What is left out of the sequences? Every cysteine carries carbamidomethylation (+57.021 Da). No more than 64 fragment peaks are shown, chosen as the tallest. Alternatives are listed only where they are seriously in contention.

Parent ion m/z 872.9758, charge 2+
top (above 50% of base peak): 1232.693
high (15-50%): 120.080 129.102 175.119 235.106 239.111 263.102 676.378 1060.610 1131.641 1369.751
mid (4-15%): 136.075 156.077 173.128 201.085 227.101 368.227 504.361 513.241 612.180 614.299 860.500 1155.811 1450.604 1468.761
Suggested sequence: DFIHTASINFLTPLR (confident, 99%)
Modified residues: none; Monoisotopic mass: 1743.9308 Da; Backbone bonds with an ion: 7 of 14; Protein: BAR domain-containing protein (SH3GLB2, A0ABI8AJJ3); Location: 131-145; Protein's organism: Felis catus; Observed mass: 1743.937 Da
Assigned peaks:
- y11, 1232.69
- y10, 1131.64
- a2, 235.11
- y12-H2O++, 676.38
- y12, 1369.75
- F immonium, 120.08
- b2, 263.10
- y1, 175.12
- y9, 1060.61
- int(HT), 239.11
- b4, 513.24
- y7, 860.50
- b5, 614.30
- y3-NH3, 368.23

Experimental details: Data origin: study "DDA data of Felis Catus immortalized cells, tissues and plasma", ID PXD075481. The biological material was derived from Felis catus. Sample details: material: brain tissue; health: healthy. The proteins underwent trypsin digestion. The mass spectrometer used was Q Exactive HF, with HCD as the fragmentation method.